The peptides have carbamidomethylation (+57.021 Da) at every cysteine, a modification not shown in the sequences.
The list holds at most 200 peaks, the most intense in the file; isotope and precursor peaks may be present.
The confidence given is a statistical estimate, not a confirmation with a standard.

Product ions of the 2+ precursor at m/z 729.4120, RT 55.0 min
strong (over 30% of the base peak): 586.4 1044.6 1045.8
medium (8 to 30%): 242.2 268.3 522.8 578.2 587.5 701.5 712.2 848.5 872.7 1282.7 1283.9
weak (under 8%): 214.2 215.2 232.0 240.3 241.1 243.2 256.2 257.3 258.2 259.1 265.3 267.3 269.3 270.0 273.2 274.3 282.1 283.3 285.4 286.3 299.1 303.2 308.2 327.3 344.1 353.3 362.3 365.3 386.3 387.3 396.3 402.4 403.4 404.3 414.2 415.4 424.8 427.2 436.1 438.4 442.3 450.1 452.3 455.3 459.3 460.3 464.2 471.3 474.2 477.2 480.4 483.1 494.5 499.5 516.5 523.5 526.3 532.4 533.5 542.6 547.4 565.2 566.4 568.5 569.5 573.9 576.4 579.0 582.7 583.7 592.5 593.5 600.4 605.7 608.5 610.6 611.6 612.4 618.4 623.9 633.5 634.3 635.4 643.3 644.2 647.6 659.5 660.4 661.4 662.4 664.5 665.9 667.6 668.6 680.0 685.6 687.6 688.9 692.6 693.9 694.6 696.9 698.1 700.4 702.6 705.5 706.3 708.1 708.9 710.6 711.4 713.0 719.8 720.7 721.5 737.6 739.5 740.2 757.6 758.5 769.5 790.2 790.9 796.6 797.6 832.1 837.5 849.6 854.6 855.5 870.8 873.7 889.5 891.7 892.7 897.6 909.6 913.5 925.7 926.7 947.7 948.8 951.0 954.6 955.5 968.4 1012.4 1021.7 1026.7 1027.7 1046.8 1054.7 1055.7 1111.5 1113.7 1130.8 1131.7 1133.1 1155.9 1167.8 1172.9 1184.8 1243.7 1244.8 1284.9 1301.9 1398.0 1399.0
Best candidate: ATIQPVFDPSKVR (confidence 0.99)
Mods: none
Formula: C66H108N18O19
Theoretical neutral mass: 1456.8038 Da
Share of listed intensity explained: 55%
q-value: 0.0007
From protein: Filamin-C (Flnc, Q8VHX6)
Residues: 1148-1160
Organism: Mus musculus
Neutral mass: 1456.809 Da
Order not fixed by the main ion series: A1-I3, P9-R13
Fragment assignments: 268.3 -> b3-H2O; 396.3 -> b4-H2O; 414.2 -> b4; 415.4 -> b4 M+1; 522.8 -> y9²⁺; 569.5 -> y5-NH3; 578.2 -> y10-H2O²⁺; 586.4 -> y5; 587.5 -> y5 M+1; 592.5 -> b6-H2O; 610.6 -> b6; 611.6 -> b6 M+1; 701.5 -> y6; 702.6 -> y6 M+1; 720.7 -> p-H2O²⁺; 848.5 -> y7; 849.6 -> y7 M+1; 872.7 -> b8; 873.7 -> b8 M+1; 947.7 -> y8; 948.8 -> y8 M+1; 1026.7 -> y9-H2O; 1027.7 -> y9-H2O M+1; 1044.6 -> y9; 1045.8 -> y9 M+1; 1155.9 -> y10-NH3; 1172.9 -> y10

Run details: Biological source: Mus musculus. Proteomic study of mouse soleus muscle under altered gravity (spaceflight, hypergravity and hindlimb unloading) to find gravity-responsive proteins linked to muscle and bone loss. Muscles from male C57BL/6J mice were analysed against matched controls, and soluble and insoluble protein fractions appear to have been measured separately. The enzyme used for digestion was trypsin. The mass spectrometer used was LTQ Orbitrap Elite, with CID as the fragmentation method. The fragment scans are low resolution (about ±0.5 m/z).